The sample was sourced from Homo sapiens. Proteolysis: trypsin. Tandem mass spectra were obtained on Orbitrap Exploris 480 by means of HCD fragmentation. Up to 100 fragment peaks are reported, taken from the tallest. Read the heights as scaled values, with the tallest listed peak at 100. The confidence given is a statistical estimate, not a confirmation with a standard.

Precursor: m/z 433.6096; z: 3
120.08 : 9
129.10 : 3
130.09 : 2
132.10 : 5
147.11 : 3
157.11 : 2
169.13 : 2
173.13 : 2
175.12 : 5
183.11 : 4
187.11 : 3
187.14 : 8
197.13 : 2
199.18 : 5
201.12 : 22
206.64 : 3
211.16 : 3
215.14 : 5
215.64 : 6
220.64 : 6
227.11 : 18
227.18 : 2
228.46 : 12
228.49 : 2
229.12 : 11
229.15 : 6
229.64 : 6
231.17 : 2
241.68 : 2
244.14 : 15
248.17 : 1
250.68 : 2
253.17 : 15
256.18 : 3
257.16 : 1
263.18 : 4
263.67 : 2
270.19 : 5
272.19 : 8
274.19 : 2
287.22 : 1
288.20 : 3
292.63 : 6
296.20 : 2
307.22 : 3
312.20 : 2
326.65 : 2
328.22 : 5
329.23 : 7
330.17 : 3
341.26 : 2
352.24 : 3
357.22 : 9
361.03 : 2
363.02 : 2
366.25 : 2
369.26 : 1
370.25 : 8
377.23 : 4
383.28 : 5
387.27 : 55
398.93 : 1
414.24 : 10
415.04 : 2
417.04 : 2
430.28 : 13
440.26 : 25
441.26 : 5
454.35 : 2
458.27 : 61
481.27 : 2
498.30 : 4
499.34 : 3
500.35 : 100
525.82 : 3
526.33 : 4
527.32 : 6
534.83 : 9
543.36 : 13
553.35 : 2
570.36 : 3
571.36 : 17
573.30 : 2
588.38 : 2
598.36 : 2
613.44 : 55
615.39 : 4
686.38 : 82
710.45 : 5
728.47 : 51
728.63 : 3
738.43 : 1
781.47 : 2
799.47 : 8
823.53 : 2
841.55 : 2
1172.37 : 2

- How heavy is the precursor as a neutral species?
  1297.807 Da, where the mass equals 3 times (m/z − 1.00728).

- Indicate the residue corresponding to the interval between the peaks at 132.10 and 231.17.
  The gap amounts to 99.07; the matching residue is valine (V) at residue mass 99.07.

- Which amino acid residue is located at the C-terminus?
  Leucine or isoleucine, L/I.

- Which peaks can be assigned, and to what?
  y1 = 132.10, y2 = 231.17, y3 = 387.27, y4 = 500.35, y4²⁺ = 250.68, y5 = 613.44, y5²⁺ = 307.22, y6 = 728.47, y7 = 841.55, b2 = 244.14, b3 = 357.22, b4 = 458.27, b4²⁺ = 229.64, b5 = 571.36, b6 = 686.38, b7 = 799.47, b9²⁺ = 534.83, y3-H2O = 369.26, y3-NH3 = 370.25, y6-H2O = 710.45, y7-H2O = 823.53, b2-NH3 = 227.11, b4-H2O = 440.26, b4-H2O²⁺ = 220.64, b5-H2O = 553.35, b9-H2O²⁺ = 525.82, a3 = 329.23, a4 = 430.28, a5 = 543.36, IT-CO internal = 187.14, IT-H2O internal = 197.13, LI-CO internal = 199.18, LD-CO internal = 201.12, IT internal = 215.14, LI internal = 227.18, LD internal = 229.12, RV internal = 256.18, RI internal = 270.19, ITL internal = 328.22, TLD internal = 330.17, LIR internal = 383.28, DLIR internal = 498.30

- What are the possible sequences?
  SRITLDLIRVL (99%)

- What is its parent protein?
  S1 RNA-binding domain-containing protein 1 (SRBD1, Q8N5C6), residues 985 to 995.